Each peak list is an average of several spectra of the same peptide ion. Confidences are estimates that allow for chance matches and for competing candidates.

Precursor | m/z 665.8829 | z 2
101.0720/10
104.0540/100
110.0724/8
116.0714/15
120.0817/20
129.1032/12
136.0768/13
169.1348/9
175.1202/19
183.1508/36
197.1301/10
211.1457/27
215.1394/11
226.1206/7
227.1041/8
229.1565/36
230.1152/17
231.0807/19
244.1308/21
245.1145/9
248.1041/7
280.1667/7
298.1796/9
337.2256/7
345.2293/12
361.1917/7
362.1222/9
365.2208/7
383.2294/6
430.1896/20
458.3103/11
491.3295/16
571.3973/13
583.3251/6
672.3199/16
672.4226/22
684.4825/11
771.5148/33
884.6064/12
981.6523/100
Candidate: MAM(ox)PLSLLIGLR (tentative); alternatively M(ox)AMPLSLLIGLR (tentative)
The peaks do not settle the modification site.
Source protein: Lipoprotein-releasing system transmembrane protein LolE (lolE, P75958) | Residues: 1-12 | Protein's organism: Escherichia coli
Annotation (best match): 104.0540 imm(M) | 175.1202 y1 | 183.1508 int PL-CO | 211.1457 int PL | 280.1667 int PLS-H2O | 298.1796 int PLS | 345.2293 y3 | 458.3103 y4 | 491.3295 y9^2+ | 571.3973 y5 | 684.4825 y6 | 771.5148 y7 | 884.6064 y8 | 981.6523 y9

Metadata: Taxonomy: Escherichia coli. Fragment ions were generated by HCD.